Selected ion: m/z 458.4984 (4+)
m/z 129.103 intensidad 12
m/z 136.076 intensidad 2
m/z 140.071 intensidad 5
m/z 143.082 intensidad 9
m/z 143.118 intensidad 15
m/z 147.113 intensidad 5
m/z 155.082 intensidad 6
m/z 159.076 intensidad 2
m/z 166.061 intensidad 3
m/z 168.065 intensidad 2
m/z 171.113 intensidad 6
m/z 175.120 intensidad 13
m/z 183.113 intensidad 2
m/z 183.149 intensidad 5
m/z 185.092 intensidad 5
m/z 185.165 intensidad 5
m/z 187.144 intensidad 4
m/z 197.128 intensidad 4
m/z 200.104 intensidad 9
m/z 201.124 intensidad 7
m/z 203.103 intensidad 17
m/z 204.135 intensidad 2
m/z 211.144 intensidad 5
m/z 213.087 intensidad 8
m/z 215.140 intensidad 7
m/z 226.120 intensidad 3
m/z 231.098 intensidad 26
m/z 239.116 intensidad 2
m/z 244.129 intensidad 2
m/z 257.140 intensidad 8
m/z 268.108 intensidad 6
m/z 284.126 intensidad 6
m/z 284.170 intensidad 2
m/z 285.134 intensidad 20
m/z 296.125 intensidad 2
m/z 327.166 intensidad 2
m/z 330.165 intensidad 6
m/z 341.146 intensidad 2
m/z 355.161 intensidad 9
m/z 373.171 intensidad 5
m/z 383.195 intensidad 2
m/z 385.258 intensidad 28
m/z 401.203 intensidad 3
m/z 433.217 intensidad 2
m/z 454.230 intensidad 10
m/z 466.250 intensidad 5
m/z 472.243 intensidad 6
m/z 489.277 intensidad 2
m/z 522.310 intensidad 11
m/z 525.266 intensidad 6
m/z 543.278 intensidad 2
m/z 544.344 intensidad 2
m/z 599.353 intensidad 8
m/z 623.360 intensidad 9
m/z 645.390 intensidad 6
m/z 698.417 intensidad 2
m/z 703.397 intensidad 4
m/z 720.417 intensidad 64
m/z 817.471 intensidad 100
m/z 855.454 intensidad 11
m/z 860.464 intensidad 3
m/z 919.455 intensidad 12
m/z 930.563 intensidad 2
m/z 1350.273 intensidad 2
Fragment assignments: 143.082 = b2 | 143.118 = internal VA-28 | 171.113 = internal VA | 175.120 = y1 | 183.149 = internal LP-28 | 200.104 = internal AQ | 203.103 = internal TE-28 | 211.144 = internal LP | 213.087 = internal TE-18 | 226.120 = b3-18 | 231.098 = internal TE | 239.116 = internal TH | 244.129 = b3 | 330.165 = internal TEV | 355.161 = b4-18 | 373.171 = b4 | 385.258 = y3 | 401.203 = internal ATEV | 433.217 = internal PPTH | 454.230 = b5-18 | 472.243 = b5 | 522.310 = y4 | 525.266 = b6-18 | 543.278 = b6 | 623.360 = y5 | 703.397 = y6-17 | 720.417 = y6 | 817.471 = y7 | 930.563 = y8
Peptide call: AATEVAQTELPPTHPIR
Reliability: 99%
Calculated monoisotopic mass: 1829.9636 Da; Backbone bonds with an ion: 12 of 16; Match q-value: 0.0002; Protein match: 14-3-3 domain-containing protein (BJF96_g4740, A0A444S428); Taxon: Verticillium dahliae; Residues whose order the peaks leave open: Q7-E9, P15-I16

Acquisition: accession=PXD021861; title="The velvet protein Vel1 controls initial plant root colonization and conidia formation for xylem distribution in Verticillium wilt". Sampled organism(s): Verticillium dahliae JR2. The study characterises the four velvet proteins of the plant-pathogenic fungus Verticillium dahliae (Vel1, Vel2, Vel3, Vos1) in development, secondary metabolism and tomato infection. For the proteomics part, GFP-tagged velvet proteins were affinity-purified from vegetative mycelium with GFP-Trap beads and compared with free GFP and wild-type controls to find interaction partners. Experimental condition: strain: JR2; material: mycelium; medium: potato dextrose medium; time: 72 h growth; extract: GFP-Trap affinity pull-down. The protease used was trypsin. Instrument | Q Exactive HF. Multiply charged fragments may be listed at their singly charged m/z, since the data were charge-deconvoluted.